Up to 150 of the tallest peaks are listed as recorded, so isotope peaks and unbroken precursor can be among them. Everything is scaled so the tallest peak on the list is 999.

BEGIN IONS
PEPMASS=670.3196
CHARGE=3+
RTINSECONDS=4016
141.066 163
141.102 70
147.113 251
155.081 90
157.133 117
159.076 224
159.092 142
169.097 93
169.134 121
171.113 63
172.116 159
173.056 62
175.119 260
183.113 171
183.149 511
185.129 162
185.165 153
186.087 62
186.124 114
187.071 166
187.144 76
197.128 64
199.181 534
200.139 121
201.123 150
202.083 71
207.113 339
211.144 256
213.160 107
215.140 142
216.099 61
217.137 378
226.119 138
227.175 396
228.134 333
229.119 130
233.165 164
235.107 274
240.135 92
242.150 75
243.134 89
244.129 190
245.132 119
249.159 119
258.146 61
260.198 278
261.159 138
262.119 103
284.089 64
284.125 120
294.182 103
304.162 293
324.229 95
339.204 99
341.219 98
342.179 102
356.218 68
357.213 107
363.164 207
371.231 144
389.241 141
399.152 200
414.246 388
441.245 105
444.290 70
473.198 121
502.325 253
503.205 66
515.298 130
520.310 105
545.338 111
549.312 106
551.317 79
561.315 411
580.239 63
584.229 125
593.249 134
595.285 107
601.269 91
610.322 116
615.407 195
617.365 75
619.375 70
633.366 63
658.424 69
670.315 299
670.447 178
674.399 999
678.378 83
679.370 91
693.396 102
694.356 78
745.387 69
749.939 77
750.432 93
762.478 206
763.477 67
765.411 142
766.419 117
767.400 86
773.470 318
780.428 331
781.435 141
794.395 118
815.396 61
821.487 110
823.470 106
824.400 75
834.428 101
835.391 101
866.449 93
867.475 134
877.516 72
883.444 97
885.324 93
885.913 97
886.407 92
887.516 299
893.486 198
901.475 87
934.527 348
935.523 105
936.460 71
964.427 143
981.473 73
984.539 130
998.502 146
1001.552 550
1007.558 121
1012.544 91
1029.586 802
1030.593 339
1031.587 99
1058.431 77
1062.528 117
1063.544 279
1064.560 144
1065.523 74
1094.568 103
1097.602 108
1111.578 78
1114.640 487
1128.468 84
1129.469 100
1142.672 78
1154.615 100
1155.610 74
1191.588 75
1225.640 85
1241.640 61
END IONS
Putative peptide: YAQPGEDGQEGDFLLELK
P(correct): 90%
Modified residues: none | Precursor mass error: -2.8 ppm | Explained intensity: 12% | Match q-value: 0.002 | Measured neutral mass: 2007.937 Da
Peak labels: 147.113 y1 | 207.113 a2 | 235.107 b2 | 260.198 y2 | 363.164 b3 | 371.231 y3-18 | 389.241 y3 | 502.325 y4 | 615.407 y5 | 762.478 y6 | 763.477 y6 iso1 | 815.396 y15-17^2+ | 934.527 y8 | 935.523 y8 iso1

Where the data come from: Species: Maribacter sp. MAR_2009_72. Recorded for this sample: strain: MAR_2009_72 (DSM 29384); material: cells; medium: HaHa_100V with 0.3 g/L casamino acids; treatment: galactose; dose: 2 g/L; time: harvest at OD600 0.25. Peptides were generated by digestion with trypsin. Mass spectrometer Q Exactive HF, fragmentation HCD.